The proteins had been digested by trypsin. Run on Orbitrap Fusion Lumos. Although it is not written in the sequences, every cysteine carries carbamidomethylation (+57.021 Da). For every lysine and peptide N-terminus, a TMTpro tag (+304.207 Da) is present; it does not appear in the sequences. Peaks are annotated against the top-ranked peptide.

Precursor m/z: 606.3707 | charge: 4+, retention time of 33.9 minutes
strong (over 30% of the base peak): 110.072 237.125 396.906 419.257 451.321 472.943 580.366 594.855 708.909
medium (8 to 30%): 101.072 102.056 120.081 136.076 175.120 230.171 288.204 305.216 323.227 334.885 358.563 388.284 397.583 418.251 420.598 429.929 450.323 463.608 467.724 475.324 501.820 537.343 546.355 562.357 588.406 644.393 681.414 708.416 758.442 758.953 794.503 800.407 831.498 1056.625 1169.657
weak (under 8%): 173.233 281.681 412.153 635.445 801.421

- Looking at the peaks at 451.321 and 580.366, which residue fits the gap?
  Between the peaks lies a gap of 129.045, matching glutamate (E), for which the residue mass is 129.043.

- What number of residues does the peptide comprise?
  Length: 13 residues.

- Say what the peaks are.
  y1: 451.32
y2: 580.37
y3: 681.41
y4: 794.50
b3++: 501.82
b3+++: 334.89
b4++: 537.34
b4+++: 358.56
b5++: 594.86
b5+++: 396.91
b6++: 644.39
b6+++: 429.93
b7++: 708.91
b7+++: 472.94
b8++: 758.44
y2-H2O: 562.36
y2-H2O++: 281.68
immonium Q: 101.07
immonium E: 102.06
immonium H: 110.07
intact tag: 305.22

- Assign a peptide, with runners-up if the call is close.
  KQHADVEVILTEK - 0.99